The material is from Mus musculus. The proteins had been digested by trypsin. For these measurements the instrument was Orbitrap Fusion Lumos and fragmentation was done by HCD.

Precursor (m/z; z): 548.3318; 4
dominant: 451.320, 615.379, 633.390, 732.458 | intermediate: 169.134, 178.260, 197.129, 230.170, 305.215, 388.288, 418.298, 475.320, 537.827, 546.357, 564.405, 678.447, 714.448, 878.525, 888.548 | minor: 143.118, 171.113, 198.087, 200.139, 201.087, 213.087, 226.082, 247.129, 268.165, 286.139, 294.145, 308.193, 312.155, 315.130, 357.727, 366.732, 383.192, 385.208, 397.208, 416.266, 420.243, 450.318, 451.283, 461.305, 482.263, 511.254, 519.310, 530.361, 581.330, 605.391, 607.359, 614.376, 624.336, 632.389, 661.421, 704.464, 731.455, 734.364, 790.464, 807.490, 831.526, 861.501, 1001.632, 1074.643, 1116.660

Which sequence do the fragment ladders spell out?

Neutral mass 2189.298 Da (precursor m/z 548.3318, 4+).

y ions, from the C-terminus, starting at water plus a proton (19.018):
y1 451.320: +432.302 = K(+304.21)
y2 564.405: +113.085 = L/I
y3 678.447: +114.042 = N
y4 807.490: +129.043 = E
y5 878.525: +71.035 = A
y7 1074.643: +196.118 = possibly P + V (order not shown)
Gap between the last y ion and the whole peptide (MH+): 1115.66 = residues not identified by this step

The b series goes from the N-terminus, and its starting value is a proton (1.007):
b1 418.298: +417.291 = L/I with the terminal +304.21
b2 475.320: +57.022 = G
b3 546.357: +71.037 = A
b4 633.390: +87.033 = S
b5 732.458: +99.068 = V
b6 831.526: +99.068 = V
b7 888.548: +57.022 = G
b8 1001.632: +113.084 = L/I
b9 1116.660: +115.028 = D

From these steps alone: [TMTpro]-LGASVVGLD{196.118}AENLK[TMTpro]. L is written for L/I.

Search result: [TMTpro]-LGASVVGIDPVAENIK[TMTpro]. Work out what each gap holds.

PV accounts for the 196.118 gap (calc. 196.121).
The peptide's calculated mass is 2189.292 Da.

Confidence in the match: high, 99%
What each peak is: 451.320 = y1 | 564.405 = y2 | 678.447 = y3 | 807.490 = y4 | 878.525 = y5 | 1074.643 = y7 | 537.827 = y7^2 | 418.298 = b1 | 475.320 = b2 | 546.357 = b3 | 633.390 = b4 | 732.458 = b5 | 831.526 = b6 | 888.548 = b7 | 1001.632 = b8 | 1116.660 = b9 | 661.421 = y3-17 | 790.464 = y4-17 | 861.501 = y5-17 | 615.379 = b4-18 | 714.448 = b5-18 | 605.391 = a4 | 704.464 = a5 | 143.118 = internal GI-28 | 169.134 = internal PV-28 | 171.113 = internal GI | 197.129 = internal PV | 201.087 = internal AE | 213.087 = internal DP | 268.165 = internal PVA | 286.139 = internal GID | 312.155 = internal DPV | 315.130 = internal AEN | 383.192 = internal GIDP | 385.208 = internal VGID | 397.208 = internal PVAE | 511.254 = internal PVAEN | 624.336 = internal PVAENI | 305.215 = cleaved tag